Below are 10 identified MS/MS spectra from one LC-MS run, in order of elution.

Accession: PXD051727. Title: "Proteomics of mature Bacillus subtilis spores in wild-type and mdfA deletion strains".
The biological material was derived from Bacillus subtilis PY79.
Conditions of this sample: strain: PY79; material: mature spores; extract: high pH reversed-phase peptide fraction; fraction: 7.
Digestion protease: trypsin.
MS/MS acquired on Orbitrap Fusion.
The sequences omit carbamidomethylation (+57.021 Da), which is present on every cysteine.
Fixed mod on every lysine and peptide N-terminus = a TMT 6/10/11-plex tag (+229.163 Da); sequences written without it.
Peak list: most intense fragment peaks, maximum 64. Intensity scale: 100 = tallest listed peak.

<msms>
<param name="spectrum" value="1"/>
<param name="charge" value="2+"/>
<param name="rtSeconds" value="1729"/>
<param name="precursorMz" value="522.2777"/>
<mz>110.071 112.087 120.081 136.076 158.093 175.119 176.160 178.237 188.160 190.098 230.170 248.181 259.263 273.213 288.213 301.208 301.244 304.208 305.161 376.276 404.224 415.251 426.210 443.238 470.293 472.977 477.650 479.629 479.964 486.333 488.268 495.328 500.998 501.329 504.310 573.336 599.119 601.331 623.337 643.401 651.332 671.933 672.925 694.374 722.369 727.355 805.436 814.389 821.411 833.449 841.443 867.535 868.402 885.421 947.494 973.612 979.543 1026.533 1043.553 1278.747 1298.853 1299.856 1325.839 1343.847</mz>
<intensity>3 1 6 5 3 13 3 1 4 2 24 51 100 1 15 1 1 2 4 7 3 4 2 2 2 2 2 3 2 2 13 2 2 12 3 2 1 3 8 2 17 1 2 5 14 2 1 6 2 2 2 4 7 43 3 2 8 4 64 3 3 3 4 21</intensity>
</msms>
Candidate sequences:
  SGNYAFR (90%)
Matched intensity: 33%
Organism: Bacillus subtilis
Measured neutral mass: 1042.541 Da
Peak identities: 112.087 = immonium R-NH3, 120.081 = immonium F, 136.076 = immonium Y, 158.093 = y1-NH3, 175.119 = y1, 230.170 = whole tag, 305.161 = y2-NH3, 488.268 = b3, 623.337 = a4, 651.332 = b4, 694.374 = a5, 722.369 = b5, 727.355 = y6, 1043.553 = parent

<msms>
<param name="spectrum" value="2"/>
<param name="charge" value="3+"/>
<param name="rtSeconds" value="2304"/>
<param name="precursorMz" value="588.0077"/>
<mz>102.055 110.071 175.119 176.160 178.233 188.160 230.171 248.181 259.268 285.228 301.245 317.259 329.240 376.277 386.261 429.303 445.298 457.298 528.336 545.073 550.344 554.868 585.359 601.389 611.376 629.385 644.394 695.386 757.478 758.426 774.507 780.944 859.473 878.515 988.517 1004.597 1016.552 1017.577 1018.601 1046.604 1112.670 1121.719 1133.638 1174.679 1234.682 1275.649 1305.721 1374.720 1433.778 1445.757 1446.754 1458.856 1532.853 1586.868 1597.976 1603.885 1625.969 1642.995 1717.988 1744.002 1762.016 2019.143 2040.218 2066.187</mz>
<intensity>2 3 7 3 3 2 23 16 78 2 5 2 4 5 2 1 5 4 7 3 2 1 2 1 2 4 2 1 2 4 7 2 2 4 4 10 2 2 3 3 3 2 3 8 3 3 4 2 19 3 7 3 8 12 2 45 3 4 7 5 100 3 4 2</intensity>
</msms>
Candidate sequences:
  VGAATETELKER (99%)
Matched intensity: 46%
Organism: Bacillus subtilis
Measured neutral mass: 1761.001 Da
Peak identities: 102.055 = immonium E, 175.119 = y1, 230.171 = whole tag, 301.245 = a1, 329.240 = b1, 386.261 = b2, 429.303 = a3, 457.298 = b3, 528.336 = b4, 601.389 = a5, 611.376 = b5-H2O, 629.385 = b5, 644.394 = y3-NH3, 757.478 = y4-NH3, 758.426 = b6, 774.507 = y4, 859.473 = b7, 988.517 = b8, 1004.597 = y6, 1133.638 = y7, 1234.682 = y8, 1305.721 = y9, 1433.778 = y11, 1458.856 = b10, 1762.016 = parent

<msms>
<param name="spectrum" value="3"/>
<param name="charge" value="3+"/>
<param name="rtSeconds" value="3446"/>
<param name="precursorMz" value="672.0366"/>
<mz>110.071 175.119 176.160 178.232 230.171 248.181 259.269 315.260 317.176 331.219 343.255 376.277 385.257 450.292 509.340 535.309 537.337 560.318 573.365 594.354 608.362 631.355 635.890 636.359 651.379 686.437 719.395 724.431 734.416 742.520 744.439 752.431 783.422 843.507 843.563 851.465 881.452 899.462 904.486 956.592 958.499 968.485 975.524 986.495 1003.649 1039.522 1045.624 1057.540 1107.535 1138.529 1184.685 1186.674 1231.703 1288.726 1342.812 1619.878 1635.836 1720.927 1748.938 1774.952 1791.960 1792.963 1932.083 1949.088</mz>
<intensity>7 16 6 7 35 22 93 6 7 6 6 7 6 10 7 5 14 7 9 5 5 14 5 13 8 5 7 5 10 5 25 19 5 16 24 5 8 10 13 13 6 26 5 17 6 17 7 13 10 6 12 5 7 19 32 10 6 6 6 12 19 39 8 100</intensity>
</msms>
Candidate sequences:
  TFGTM(ox)WSDTKPIR (90%)
Matched intensity: 19%
Organism: Bacillus subtilis
Measured neutral mass: 2013.088 Da
Peak identities: 175.119 = y1, 230.171 = whole tag, 331.219 = b1, 385.257 = y3, 450.292 = a2, 535.309 = b3, 608.362 = a4, 636.359 = b4, 719.395 = b5-CH4SO, 742.520 = y4, 843.563 = y5, 1045.624 = y7, 1107.535 = b8-CH4SO, 1231.703 = y8, 1619.878 = y12-CH4SO

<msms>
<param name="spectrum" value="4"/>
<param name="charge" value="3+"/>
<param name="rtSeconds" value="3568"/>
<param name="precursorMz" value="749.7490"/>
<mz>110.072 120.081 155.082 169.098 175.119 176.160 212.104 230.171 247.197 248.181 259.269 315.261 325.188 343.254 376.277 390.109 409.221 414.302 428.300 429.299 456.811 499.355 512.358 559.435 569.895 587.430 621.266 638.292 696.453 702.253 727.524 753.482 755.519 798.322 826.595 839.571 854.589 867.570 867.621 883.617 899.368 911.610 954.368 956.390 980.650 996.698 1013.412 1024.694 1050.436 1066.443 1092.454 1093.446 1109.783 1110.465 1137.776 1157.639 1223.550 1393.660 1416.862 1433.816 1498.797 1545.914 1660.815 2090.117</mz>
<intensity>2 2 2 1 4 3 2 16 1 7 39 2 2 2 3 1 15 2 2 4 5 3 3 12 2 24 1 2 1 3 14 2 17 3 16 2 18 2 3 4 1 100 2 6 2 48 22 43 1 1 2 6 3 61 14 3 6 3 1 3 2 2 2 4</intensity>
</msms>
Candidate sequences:
  KPAVGILPGGTCNDFSR (99%)
Matched intensity: 81%
Organism: Bacillus subtilis
Measured neutral mass: 2246.225 Da
Peak identities: 120.081 = immonium F, 155.082 = internal PG, 169.098 = internal PA, 175.119 = y1, 212.104 = internal PGG, 230.171 = whole tag, 325.188 = internal PAVG, 390.109 = internal CND, 409.221 = y3, 559.435 = a1, 587.430 = b1, 621.266 = y5-NH3, 638.292 = y5, 727.524 = a3, 755.519 = b3, 798.322 = y6, 826.595 = a4, 854.589 = b4, 883.617 = a5, 899.368 = y7, 911.610 = b5, 956.390 = y8, 996.698 = a6, 1013.412 = y9, 1024.694 = b6, 1092.454 = y10-H2O, 1093.446 = y10-NH3, 1109.783 = a7, 1110.465 = y10, 1137.776 = b7, 1223.550 = y11, 1393.660 = y13, 1660.815 = y16

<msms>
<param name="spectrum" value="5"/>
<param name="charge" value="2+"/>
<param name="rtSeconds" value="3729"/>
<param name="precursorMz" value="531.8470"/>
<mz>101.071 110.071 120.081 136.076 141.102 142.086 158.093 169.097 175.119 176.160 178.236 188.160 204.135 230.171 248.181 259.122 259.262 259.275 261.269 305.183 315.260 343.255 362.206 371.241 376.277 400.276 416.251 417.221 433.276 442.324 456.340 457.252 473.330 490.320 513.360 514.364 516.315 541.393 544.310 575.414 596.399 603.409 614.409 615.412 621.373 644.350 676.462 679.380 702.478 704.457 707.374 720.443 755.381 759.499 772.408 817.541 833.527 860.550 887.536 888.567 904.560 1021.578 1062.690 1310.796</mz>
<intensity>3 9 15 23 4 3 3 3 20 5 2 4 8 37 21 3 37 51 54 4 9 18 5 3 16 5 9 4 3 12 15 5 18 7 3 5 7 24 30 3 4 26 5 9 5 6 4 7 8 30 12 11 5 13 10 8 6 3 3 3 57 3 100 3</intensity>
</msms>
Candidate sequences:
  LVVYIAR (99%)
Matched intensity: 36%
Organism: Bacillus subtilis
Measured neutral mass: 1061.679 Da
Peak identities: 136.076 = immonium Y, 158.093 = y1-NH3, 175.119 = y1, 230.171 = whole tag, 315.260 = a1, 343.255 = b1, 442.324 = b2, 541.393 = b3, 621.373 = y5, 676.462 = a4, 704.457 = b4, 720.443 = y6, 817.541 = b5, 1062.690 = parent
Likely also present: WQYIQNLNQR, 3+, precursor 531.29. Ions: 417.221 = y3, 544.310 = b2, 644.350 = y5, 707.374 = b3, 772.408 = y6

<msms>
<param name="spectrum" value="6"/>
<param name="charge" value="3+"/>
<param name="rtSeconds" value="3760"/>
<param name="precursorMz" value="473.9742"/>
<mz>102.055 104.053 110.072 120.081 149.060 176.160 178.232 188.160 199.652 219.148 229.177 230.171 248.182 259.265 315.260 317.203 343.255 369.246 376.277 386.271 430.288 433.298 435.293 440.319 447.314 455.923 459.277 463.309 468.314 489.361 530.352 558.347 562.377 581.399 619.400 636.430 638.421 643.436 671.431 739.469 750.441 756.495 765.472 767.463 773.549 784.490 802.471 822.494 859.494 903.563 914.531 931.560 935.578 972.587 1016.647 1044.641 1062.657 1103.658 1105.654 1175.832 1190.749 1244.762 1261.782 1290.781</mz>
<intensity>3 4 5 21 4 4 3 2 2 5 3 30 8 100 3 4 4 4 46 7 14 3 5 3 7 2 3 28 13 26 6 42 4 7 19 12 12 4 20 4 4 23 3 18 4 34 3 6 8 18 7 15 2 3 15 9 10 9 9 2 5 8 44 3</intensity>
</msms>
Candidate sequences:
  RVLGEFLK (99%)
Matched intensity: 46%
Organism: Bacillus subtilis
Measured neutral mass: 1418.901 Da
Peak identities: 102.055 = immonium E, 120.081 = immonium F, 230.171 = whole tag, 376.277 = y1, 386.271 = b1, 468.314 = b2-NH3, 489.361 = y2, 581.399 = b3-NH3, 619.400 = y3-NH3, 636.430 = y3, 638.421 = b4-NH3, 756.495 = a5, 765.472 = y4, 767.463 = b5-NH3, 784.490 = b5, 822.494 = y5, 903.563 = a6, 914.531 = b6-NH3, 931.560 = b6, 935.578 = y6, 1016.647 = a7, 1044.641 = b7
Likely also present: SIQLMGVSK, 3+, precursor 474.29. Ions: 430.288 = b2, 463.309 = y2, 558.347 = b3, 562.377 = y3, 671.431 = b4, 750.441 = y5, 802.471 = b5, 859.494 = b6

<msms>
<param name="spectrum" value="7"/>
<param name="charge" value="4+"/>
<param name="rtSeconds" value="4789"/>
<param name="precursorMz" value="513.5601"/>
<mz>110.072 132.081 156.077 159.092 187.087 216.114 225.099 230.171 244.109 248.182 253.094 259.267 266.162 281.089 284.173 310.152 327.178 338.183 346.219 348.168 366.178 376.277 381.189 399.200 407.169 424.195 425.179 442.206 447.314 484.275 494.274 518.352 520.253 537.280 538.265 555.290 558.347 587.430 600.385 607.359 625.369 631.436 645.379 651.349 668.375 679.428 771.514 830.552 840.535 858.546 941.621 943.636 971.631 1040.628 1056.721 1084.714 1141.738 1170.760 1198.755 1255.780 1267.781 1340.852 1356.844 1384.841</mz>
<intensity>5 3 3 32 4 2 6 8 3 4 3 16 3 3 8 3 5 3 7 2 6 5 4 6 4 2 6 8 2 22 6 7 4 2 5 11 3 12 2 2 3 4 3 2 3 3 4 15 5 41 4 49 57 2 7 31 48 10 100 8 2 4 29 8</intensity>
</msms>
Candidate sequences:
  LAGSSPEVLISHIAAK (90%)
Matched intensity: 5%
Organism: Bacillus subtilis
Measured neutral mass: 2050.211 Da
Peak identities: 110.072 = immonium H, 230.171 = whole tag, 376.277 = y1, 447.314 = y2, 518.352 = y3, 558.347 = b4, 631.436 = y4, 645.379 = b5

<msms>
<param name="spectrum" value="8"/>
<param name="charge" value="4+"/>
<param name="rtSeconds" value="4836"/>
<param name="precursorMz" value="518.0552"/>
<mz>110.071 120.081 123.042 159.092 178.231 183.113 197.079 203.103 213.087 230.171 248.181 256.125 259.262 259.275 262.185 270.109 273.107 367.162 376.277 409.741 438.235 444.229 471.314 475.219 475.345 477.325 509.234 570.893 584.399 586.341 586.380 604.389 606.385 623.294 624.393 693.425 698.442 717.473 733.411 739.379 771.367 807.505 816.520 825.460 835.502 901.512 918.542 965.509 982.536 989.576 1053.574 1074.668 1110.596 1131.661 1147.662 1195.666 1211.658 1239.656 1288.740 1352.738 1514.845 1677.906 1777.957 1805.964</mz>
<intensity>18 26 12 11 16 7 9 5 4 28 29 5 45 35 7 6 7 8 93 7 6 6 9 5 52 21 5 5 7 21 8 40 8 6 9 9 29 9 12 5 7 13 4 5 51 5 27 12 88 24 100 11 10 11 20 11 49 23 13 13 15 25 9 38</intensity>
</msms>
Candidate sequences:
  IAGINHM(ox)AWLLEVK (99%)
Matched intensity: 60%
Organism: Bacillus subtilis
Measured neutral mass: 2068.192 Da
Peak identities: 110.071 = immonium H, 159.092 = immonium W, 230.171 = whole tag, 376.277 = y1, 409.741 = b6-NH3²⁺, 471.314 = b3, 475.345 = y2, 584.399 = b4, 586.380 = y3-H2O, 604.389 = y3, 698.442 = b5, 717.473 = y4, 733.411 = b11²⁺, 807.505 = a6, 835.502 = b6, 918.542 = b7-CH4SO, 965.509 = b7-NH3, 982.536 = b7, 989.576 = b8-CH4SO, 1053.574 = b8, 1211.658 = a9, 1239.656 = b9, 1288.740 = b10-CH4SO, 1352.738 = b10

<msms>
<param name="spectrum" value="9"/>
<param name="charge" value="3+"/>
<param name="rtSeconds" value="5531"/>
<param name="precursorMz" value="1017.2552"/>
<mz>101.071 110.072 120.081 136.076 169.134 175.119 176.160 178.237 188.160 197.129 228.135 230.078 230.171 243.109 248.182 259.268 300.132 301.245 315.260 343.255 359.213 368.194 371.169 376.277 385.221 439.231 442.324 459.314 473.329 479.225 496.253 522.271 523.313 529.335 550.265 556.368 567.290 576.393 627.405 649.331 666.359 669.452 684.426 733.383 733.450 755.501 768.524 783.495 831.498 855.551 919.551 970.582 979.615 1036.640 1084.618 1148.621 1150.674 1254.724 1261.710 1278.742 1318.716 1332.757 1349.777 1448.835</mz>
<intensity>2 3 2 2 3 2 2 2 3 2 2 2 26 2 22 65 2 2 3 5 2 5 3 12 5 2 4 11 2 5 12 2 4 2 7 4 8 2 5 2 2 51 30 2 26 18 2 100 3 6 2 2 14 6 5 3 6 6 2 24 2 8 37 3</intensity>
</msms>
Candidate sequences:
  LVNAGVPVGNQAVVLAGINDSVPIM(ox)K (99%)
Matched intensity: 76%
Measured neutral mass: 3048.744 Da
Peak identities: 101.071 = immonium Q, 169.134 = internal VP-CO, 197.129 = internal VP, 228.135 = internal IN, 230.078 = internal ND, 230.171 = whole tag, 243.109 = internal NQ, 300.132 = internal GNQ, 315.260 = a1, 343.255 = b1, 368.194 = internal PVGN, 371.169 = internal GNQA, 376.277 = y1, 442.324 = b2, 459.314 = y2-CH4SO, 496.253 = internal PVGNQ, 523.313 = y2, 556.368 = b3, 567.290 = internal PVGNQA, 627.405 = b4, 669.452 = y4-CH4SO, 684.426 = b5, 733.450 = y4, 755.501 = a6, 768.524 = y5-CH4SO, 783.495 = b6, 855.551 = y6-CH4SO, 919.551 = y6, 970.582 = y7-CH4SO, 979.615 = b8, 1036.640 = b9, 1084.618 = y8-CH4SO, 1148.621 = y8, 1150.674 = b10, 1254.724 = y10-CH4SO, 1261.710 = y9, 1278.742 = b11, 1332.757 = b12-NH3, 1349.777 = b12, 1448.835 = b13

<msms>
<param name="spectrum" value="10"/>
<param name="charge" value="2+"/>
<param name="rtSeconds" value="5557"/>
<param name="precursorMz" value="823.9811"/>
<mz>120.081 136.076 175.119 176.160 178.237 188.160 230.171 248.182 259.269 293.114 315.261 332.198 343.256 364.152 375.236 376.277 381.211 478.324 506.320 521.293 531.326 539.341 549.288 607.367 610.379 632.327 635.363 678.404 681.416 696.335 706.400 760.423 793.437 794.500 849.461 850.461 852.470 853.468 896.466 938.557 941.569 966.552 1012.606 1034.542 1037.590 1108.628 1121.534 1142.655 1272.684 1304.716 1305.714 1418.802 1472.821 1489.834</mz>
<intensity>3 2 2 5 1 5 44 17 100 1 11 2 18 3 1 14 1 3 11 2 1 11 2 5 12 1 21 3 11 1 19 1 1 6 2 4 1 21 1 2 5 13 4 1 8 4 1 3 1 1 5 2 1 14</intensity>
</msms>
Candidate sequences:
  LYEAFLAAYK (99%)
Matched intensity: 59%
Organism: Bacillus subtilis
Measured neutral mass: 1645.948 Da
Peak identities: 120.081 = immonium F, 136.076 = immonium Y, 230.171 = whole tag, 293.114 = internal YE, 315.261 = a1, 332.198 = internal AFL, 343.256 = b1, 364.152 = internal YEA, 376.277 = y1, 478.324 = a2, 506.320 = b2, 539.341 = y2, 607.367 = a3, 610.379 = y3, 635.363 = b3, 678.404 = a4, 681.416 = y4, 706.400 = b4, 794.500 = y5, 853.468 = b5, 938.557 = a6, 941.569 = y6, 966.552 = b6, 1012.606 = y7, 1037.590 = b7, 1108.628 = b8, 1304.716 = y9